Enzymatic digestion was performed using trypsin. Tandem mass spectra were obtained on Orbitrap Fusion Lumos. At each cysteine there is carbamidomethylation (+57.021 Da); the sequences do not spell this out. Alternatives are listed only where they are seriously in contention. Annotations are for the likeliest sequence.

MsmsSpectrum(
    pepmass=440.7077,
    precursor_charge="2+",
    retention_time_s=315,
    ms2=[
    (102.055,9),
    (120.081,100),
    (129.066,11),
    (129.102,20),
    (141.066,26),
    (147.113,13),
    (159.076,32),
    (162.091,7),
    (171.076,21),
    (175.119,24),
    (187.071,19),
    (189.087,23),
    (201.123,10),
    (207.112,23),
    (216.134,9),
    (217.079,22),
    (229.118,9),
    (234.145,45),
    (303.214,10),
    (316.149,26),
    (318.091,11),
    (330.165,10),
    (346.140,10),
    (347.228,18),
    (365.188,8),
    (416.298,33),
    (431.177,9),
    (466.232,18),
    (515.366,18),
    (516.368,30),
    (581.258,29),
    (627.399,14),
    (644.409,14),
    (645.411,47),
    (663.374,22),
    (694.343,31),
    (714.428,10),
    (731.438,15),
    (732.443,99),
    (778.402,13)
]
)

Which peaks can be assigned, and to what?
y1 147.113, y2 234.145, y3 365.188, y4 466.232, y5 581.258, y6 694.343, b2 187.071, y1-H2O 129.102, y2-H2O 216.134, a2 159.076, internal LDT 330.165, imm E 102.055

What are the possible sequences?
{"GELDTMSK": "near certain, 99%"}

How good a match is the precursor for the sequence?
Compared with the calculated m/z (440.7077), the error amounts to +0.1 ppm.

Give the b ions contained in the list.
b2.